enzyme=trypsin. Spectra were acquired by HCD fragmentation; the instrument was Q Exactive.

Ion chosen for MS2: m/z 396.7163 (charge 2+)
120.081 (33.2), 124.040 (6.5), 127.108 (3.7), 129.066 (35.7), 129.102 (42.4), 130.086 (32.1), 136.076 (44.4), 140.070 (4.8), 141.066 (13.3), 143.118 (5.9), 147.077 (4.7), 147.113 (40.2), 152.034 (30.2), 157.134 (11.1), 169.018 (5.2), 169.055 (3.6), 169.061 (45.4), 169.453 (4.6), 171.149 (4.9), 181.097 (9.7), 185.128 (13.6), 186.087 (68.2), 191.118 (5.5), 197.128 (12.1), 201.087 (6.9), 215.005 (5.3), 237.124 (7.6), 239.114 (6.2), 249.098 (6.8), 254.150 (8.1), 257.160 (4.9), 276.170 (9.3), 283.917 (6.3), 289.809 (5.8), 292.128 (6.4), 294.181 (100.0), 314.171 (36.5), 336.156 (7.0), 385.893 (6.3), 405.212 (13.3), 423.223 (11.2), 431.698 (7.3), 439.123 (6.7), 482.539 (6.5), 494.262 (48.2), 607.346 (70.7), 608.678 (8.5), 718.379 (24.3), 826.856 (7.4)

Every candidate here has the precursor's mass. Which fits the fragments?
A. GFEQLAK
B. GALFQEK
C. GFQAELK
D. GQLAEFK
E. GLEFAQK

GQLAEFK, labeled D.

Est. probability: 99%
Labelled peaks:
Imm-F 120.081
y1-H2O+ 129.102
y1-NH3+ 130.086
y1+ 147.113
internal LA-CO 157.134
b2-NH3+ 169.061
internal LA 185.128
b2+ 186.087
internal AE 201.087
y2-H2O+ 276.170
y2+ 294.181
internal LAE 314.171
y3-H2O+ 405.212
y3+ 423.223
y4+ 494.262
y5+ 607.346
y6-NH3+ 718.379